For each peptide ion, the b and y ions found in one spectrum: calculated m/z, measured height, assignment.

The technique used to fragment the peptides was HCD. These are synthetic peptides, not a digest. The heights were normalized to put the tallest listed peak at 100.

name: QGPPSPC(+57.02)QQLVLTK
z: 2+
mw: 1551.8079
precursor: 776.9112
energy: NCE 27
peaks:
  - [147.113, 4, "y(1)+"]
  - [186.087, 2, "b(2)+"]
  - [248.160, 11, "y(2)+"]
  - [283.140, 6, "b(3)+"]
  - [361.245, 15, "y(3)+"]
  - [460.313, 5, "y(4)+"]
  - [467.225, 3, "b(5)+"]
  - [543.802, 10, "y(9)++"]
  - [573.397, 2, "y(5)+"]
  - [635.845, 2, "y(11)++"]
  - [684.371, 100, "y(12)++"]
  - [701.456, 2, "y(6)+"]
  - [712.882, 7, "y(13)++"]
  - [829.514, 2, "y(7)+"]
  - [1086.598, 33, "y(9)+"]
  - [1173.630, 5, "y(10)+"]
  - [1192.578, 2, "b(11)+"]
  - [1270.682, 9, "y(11)+"]
  - [1305.662, 1, "b(12)+"]
  - [1367.735, 2, "y(12)+"]

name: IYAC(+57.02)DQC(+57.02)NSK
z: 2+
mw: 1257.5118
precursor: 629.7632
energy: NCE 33
peaks:
  - [147.113, 2, "y(1)+"]
  - [234.145, 5, "y(2)+"]
  - [277.155, 36, "b(2)+"]
  - [348.192, 13, "b(3)+"]
  - [491.689, 5, "y(8)++"]
  - [508.222, 14, "b(4)+"]
  - [573.221, 7, "y(9)++"]
  - [636.277, 15, "y(5)+"]
  - [751.308, 25, "b(6)+"]
  - [911.339, 41, "b(7)+"]
  - [982.372, 100, "y(8)+"]
  - [1145.435, 23, "y(9)+"]

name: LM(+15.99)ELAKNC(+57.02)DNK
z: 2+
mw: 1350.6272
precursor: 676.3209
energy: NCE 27
peaks:
  - [147.113, 12, "y(1)+"]
  - [261.127, 37, "b(2)+"]
  - [261.156, 73, "y(2)+"]
  - [376.183, 5, "y(3)+"]
  - [390.169, 36, "b(3)+"]
  - [481.740, 3, "y(8)++"]
  - [503.253, 15, "b(4)+"]
  - [536.213, 5, "y(4)+"]
  - [546.261, 23, "y(9)++"]
  - [574.291, 12, "b(5)+"]
  - [619.779, 39, "y(10)++"]
  - [650.256, 29, "y(5)+"]
  - [778.351, 29, "y(6)+"]
  - [849.388, 49, "y(7)+"]
  - [962.472, 27, "y(8)+"]
  - [1091.515, 100, "y(9)+"]
  - [1205.529, 5, "b(10)+"]

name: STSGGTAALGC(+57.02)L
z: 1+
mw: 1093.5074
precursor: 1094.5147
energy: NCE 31
peaks:
  - [189.087, 9, "b(2)+"]
  - [292.133, 88, "y(2)+"]
  - [349.154, 84, "y(3)+"]
  - [390.162, 9, "b(5)+"]
  - [462.238, 67, "y(4)+"]
  - [491.210, 28, "b(6)+"]
  - [533.275, 60, "y(5)+"]
  - [562.247, 51, "b(7)+"]
  - [604.312, 30, "y(6)+"]
  - [633.284, 100, "b(8)+"]
  - [746.368, 49, "b(9)+"]
  - [803.389, 21, "b(10)+"]
  - [819.403, 9, "y(9)+"]
  - [963.420, 9, "b(11)+"]

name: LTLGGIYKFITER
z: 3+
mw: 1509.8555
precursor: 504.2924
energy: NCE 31
peaks:
  - [175.119, 8, "y(1)+"]
  - [215.139, 22, "b(2)+"]
  - [397.232, 3, "y(6)++"]
  - [405.209, 11, "y(3)+"]
  - [442.266, 1, "b(5)+"]
  - [478.764, 7, "y(7)++"]
  - [518.293, 10, "y(4)+"]
  - [535.306, 2, "y(8)++"]
  - [563.816, 13, "y(9)++"]
  - [592.327, 60, "y(10)++"]
  - [648.869, 100, "y(11)++"]
  - [665.362, 31, "y(5)+"]
  - [699.393, 62, "y(12)++"]
  - [793.457, 18, "y(6)+"]
  - [956.520, 25, "y(7)+"]
  - [993.577, 2, "b(9)+"]
  - [1069.604, 1, "y(8)+"]
  - [1126.625, 2, "y(9)+"]
  - [1183.647, 8, "y(10)+"]

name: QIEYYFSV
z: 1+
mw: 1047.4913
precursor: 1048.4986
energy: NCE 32
peaks:
  - [205.118, 11, "y(2)+"]
  - [242.150, 45, "b(2)+"]
  - [352.187, 11, "y(3)+"]
  - [371.193, 100, "b(3)+"]
  - [515.250, 3, "y(4)+"]
  - [534.256, 38, "b(4)+"]
  - [697.319, 12, "b(5)+"]
  - [844.388, 3, "b(6)+"]
  - [931.420, 3, "b(7)+"]

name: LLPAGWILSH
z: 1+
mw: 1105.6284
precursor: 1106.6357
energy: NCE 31
peaks:
  - [156.077, 21, "y(1)+"]
  - [227.175, 5, "b(2)+"]
  - [243.109, 34, "y(2)+"]
  - [324.228, 3, "b(3)+"]
  - [356.193, 32, "y(3)+"]
  - [452.287, 10, "b(5)+"]
  - [469.277, 29, "y(4)+"]
  - [638.366, 100, "b(6)+"]
  - [655.356, 11, "y(5)+"]
  - [712.378, 14, "y(6)+"]
  - [751.450, 38, "b(7)+"]
  - [783.415, 4, "y(7)+"]
  - [864.534, 11, "b(8)+"]
  - [880.468, 73, "y(8)+"]
  - [951.566, 8, "b(9)+"]

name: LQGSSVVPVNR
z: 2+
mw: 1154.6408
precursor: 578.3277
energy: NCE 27
peaks:
  - [175.119, 2, "y(1)+"]
  - [242.150, 39, "b(2)+"]
  - [289.162, 1, "y(2)+"]
  - [299.171, 7, "b(3)+"]
  - [386.203, 4, "b(4)+"]
  - [485.283, 57, "y(4)+"]
  - [521.786, 6, "y(10)++"]
  - [572.304, 3, "b(6)+"]
  - [584.352, 25, "y(5)+"]
  - [671.372, 3, "b(7)+"]
  - [683.420, 12, "y(6)+"]
  - [770.452, 19, "y(7)+"]
  - [857.484, 10, "y(8)+"]
  - [914.505, 100, "y(9)+"]
  - [1042.564, 1, "y(10)+"]

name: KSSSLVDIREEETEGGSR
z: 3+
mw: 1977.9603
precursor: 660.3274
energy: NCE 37
peaks:
  - [175.119, 7, "y(1)+"]
  - [216.134, 3, "b(2)+"]
  - [376.194, 13, "y(4)+"]
  - [505.237, 2, "y(5)+"]
  - [575.260, 2, "y(10)++"]
  - [606.284, 7, "y(6)+"]
  - [631.802, 100, "y(11)++"]
  - [689.316, 6, "y(12)++"]
  - [717.378, 5, "b(7)+"]
  - [735.327, 5, "y(7)+"]
  - [738.850, 7, "y(13)++"]
  - [795.392, 5, "y(14)++"]
  - [838.908, 9, "y(15)++"]
  - [859.416, 1, "b(16)++"]
  - [864.369, 4, "y(8)+"]
  - [882.424, 23, "y(16)++"]
  - [925.940, 43, "y(17)++"]
  - [993.412, 6, "y(9)+"]

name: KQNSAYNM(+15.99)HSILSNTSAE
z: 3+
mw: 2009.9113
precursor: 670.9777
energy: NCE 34
peaks:
  - [148.060, 100, "y(1)+"]
  - [219.098, 57, "y(2)+"]
  - [257.161, 5, "b(2)+"]
  - [306.130, 6, "y(3)+"]
  - [371.204, 2, "b(3)+"]
  - [407.177, 2, "y(4)+"]
  - [458.236, 2, "b(4)+"]
  - [477.211, 2, "b(8)++"]
  - [529.273, 5, "b(5)+"]
  - [545.740, 8, "b(9)++"]
  - [589.256, 29, "b(10)++"]
  - [645.798, 24, "b(11)++"]
  - [692.336, 2, "b(6)+"]
  - [702.340, 31, "b(12)++"]
  - [745.856, 13, "b(13)++"]
  - [802.878, 13, "b(14)++"]
  - [806.379, 3, "b(7)+"]
  - [853.402, 3, "b(15)++"]
  - [953.415, 2, "b(8)+"]
  - [1090.474, 3, "b(9)+"]

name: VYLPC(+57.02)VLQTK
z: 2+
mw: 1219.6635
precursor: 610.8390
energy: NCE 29
peaks:
  - [147.113, 1, "y(1)+"]
  - [248.160, 2, "y(2)+"]
  - [263.139, 72, "b(2)+"]
  - [374.705, 1, "y(6)++"]
  - [376.219, 9, "y(3)+"]
  - [479.773, 19, "y(8)++"]
  - [489.303, 6, "y(4)+"]
  - [588.372, 5, "y(5)+"]
  - [748.402, 9, "y(6)+"]
  - [845.459, 100, "b(7)+"]
  - [958.539, 21, "y(8)+"]
  - [1121.602, 3, "y(9)+"]

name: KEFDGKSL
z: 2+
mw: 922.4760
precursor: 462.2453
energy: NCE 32
peaks:
  - [132.102, 47, "y(1)+"]
  - [219.134, 100, "y(2)+"]
  - [258.145, 23, "b(2)+"]
  - [347.229, 13, "y(3)+"]
  - [353.182, 7, "b(6)++"]
  - [396.698, 27, "b(7)++"]
  - [404.250, 37, "y(4)+"]
  - [405.213, 20, "b(3)+"]
  - [519.277, 20, "y(5)+"]
  - [520.240, 37, "b(4)+"]
  - [577.262, 37, "b(5)+"]
  - [666.346, 57, "y(6)+"]
  - [705.357, 70, "b(6)+"]
  - [792.389, 7, "b(7)+"]
  - [795.388, 40, "y(7)+"]